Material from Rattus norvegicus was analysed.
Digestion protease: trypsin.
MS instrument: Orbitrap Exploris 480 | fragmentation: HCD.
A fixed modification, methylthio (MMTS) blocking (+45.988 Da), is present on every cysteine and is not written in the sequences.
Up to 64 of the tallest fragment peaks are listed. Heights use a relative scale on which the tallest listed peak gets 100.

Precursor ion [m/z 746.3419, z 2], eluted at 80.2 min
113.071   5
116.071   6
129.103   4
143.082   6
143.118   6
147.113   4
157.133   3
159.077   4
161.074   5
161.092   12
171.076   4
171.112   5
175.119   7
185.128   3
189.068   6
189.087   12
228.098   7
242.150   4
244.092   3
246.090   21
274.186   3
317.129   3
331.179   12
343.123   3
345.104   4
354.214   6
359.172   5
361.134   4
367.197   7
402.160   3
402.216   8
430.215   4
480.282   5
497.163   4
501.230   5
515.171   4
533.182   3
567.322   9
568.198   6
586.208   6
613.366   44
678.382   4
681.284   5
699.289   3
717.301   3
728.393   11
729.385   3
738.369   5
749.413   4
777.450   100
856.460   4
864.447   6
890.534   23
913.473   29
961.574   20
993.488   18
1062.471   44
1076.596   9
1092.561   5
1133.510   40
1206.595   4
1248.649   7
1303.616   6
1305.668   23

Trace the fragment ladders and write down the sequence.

With a charge of 2+, the precursor at m/z 746.3419 amounts to 1490.669 Da as a neutral molecule.

With water plus a proton (19.018) as the starting point, the y ladder from the C-terminus reads:
y1 175.119: +156.101 = R
y2 274.186: +99.067 = V
y 613.366: +339.180 = a stretch of undetermined residues
y 728.393: +115.027 = D
y 856.460: +128.067 = Q
y 913.473: +57.013 = G
y 1062.471: +148.998 = C(+45.99)
y 1133.510: +71.039 = A
y 1303.616: +170.106 = a gap, perhaps A + V, or G + L/I
Difference between MH+ and the last y ion: 188.06 = a gap, perhaps G + M, or S + T

b series, read from the N-terminus, starting from a proton (1.007):
b2 189.068: +188.061 = a gap, perhaps G + M, or S + T
b3 246.090: +57.022 = G
b4 359.172: +113.082 = L/I
b5 430.215: +71.043 = A

The steps fix <gap 188.061>GLACGQD<gap 339.180>VR, where a mass stands for residues that they leave open. Each L may be isoleucine.

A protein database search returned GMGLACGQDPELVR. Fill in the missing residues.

GM weighs 188.062, for the gap of 188.061.
PEL weighs 339.179, for the gap of 339.180.
Total: 1490.668 Da calculated, 1490.669 Da from the precursor.

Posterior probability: 0.99
Explained peaks: 613.366 (y5), 1062.471 (y9), 1133.510 (y10), 913.473 (y8), 246.090 (b3), 331.179 (a4), 728.393 (y6), 402.216 (a5), 175.119 (y1), 189.068 (b2), 1303.616 (y12), 359.172 (b4), 161.074 (a2), 856.460 (y7), 430.215 (b5), 242.150 (int GLA), 274.186 (y2)